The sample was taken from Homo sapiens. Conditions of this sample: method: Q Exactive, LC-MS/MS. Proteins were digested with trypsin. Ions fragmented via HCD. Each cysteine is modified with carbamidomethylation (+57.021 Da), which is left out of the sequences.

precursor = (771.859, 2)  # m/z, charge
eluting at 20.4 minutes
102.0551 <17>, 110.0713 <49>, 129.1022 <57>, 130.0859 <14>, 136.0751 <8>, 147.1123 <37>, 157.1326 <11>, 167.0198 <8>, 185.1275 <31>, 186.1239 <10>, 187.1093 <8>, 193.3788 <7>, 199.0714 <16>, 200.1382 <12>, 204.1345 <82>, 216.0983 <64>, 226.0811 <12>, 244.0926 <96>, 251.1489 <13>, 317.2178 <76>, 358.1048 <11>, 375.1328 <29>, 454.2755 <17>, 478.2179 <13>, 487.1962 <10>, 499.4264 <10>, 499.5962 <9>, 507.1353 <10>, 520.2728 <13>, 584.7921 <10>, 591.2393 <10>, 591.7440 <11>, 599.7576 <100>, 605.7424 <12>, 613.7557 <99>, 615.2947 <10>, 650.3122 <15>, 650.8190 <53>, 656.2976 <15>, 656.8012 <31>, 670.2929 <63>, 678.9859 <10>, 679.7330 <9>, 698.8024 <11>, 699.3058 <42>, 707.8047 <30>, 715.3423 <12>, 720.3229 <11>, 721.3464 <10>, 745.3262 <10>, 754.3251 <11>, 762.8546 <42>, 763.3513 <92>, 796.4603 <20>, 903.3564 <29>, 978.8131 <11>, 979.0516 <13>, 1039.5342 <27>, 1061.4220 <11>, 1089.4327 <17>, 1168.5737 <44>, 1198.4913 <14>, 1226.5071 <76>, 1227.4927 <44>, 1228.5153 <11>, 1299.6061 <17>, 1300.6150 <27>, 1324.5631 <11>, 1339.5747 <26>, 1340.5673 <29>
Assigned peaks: 147.1123 (y1), 204.1345 (y2), 317.2178 (y3), 454.2755 (y4), 796.4603 (y6), 1039.5342 (y8), 520.2728 (y8^2), 1168.5737 (y9), 584.7921 (y9^2), 1299.6061 (y10), 650.3122 (y10^2), 244.0926 (b2), 375.1328 (b3), 903.3564 (b7), 1089.4327 (b8), 1226.5071 (b9), 613.7557 (b9^2), 1339.5747 (b10), 670.2929 (b10^2), 698.8024 (b11^2), 129.1022 (y1-H2O), 130.0859 (y1-NH3), 186.1239 (y2-H2O), 187.1093 (y2-NH3), 226.0811 (b2-H2O), 358.1048 (b3-NH3), 216.0983 (a2), 762.8546 (precursor-H2O^2), 763.3513 (precursor-NH3^2), 251.1489 (internal HL), 102.0551 (imm E), 110.0713 (imm H), 1340.5673 (b10+i)
Shortlist:
1. NEMENERWHLGK | 0.99
Chemical formula: C65H99N21O21S
Source protein: Cingulin-like protein 1 (CGNL1, Q0VF96)
Taxon: Homo sapiens
Measured neutral mass: 1541.703 Da